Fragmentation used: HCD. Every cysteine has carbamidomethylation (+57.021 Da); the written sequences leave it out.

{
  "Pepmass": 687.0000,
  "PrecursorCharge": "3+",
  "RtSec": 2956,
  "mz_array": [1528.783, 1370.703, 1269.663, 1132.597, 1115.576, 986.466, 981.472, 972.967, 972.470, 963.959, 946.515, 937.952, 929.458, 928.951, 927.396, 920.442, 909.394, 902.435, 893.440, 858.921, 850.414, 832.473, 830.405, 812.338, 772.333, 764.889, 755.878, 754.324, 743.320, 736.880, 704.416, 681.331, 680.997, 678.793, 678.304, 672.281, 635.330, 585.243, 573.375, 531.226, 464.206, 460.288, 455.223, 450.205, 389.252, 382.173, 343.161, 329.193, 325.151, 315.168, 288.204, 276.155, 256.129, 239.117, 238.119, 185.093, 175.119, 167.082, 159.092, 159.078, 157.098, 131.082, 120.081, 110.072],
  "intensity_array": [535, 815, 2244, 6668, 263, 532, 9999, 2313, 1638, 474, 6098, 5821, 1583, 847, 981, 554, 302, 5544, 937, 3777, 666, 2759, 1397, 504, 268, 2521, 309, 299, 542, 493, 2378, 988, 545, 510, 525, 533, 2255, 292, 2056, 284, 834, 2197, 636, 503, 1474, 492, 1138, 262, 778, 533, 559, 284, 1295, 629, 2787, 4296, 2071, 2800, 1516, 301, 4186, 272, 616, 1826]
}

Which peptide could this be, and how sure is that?
PSASGMGTTHWNQMLATLR
Probability: 99%

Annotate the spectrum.
* 110.072 = immonium H
* 131.082 = int. SA-CO
* 157.098 = a2
* 159.078 = int. SA
* 159.092 = immonium W
* 167.082 = b2-H2O
* 175.119 = y1
* 185.093 = b2
* 238.119 = b3-H2O
* 239.117 = int. TH
* 256.129 = b3
* 288.204 = y2
* 315.168 = a4
* 325.151 = b4-H2O
* 343.161 = b4
* 382.173 = b5-H2O
* 389.252 = y3
* 460.288 = y4
* 464.206 = b10^2+
* 531.226 = b6
* 573.375 = y5
* 635.330 = y10^2+
* 678.304 = b13^2+
* 680.997 = p-H2O^3+
* 681.331 = p-NH3^3+
* 704.416 = y6
* 755.878 = y13-H2O^2+
* 764.889 = y13^2+
* 772.333 = b9-H2O
* 830.405 = y14^2+
* 832.473 = y7
* 850.414 = y15-NH3^2+
* 858.921 = y15^2+
* 893.440 = y16-H2O^2+
* 902.435 = y16^2+
* 909.394 = b10-H2O
* 927.396 = b10
* 928.951 = y17-H2O^2+
* 929.458 = y17-H2O^2+ 13C
* 937.952 = y17^2+
* 946.515 = y8
* 972.470 = y18-H2O^2+
* 972.967 = y18-NH3^2+
* 981.472 = y18^2+
* 1115.576 = y9-NH3
* 1132.597 = y9
* 1269.663 = y10
* 1370.703 = y11
* 1528.783 = y13

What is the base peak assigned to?
m/z 981.472 is labelled y18^2+, which refers to the last 18 residues (SASGMGTTHWNQMLATLR), charge 2+.

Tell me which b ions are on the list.
b2, b3, b4, b6, b10 and b13.

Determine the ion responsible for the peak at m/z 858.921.
What appears at m/z 858.921 is y15^2+, namely the last 15 residues (GMGTTHWNQMLATLR), charge 2+.

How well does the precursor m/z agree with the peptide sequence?
The deviation from the calculated m/z of 686.9998 is +0.3 ppm.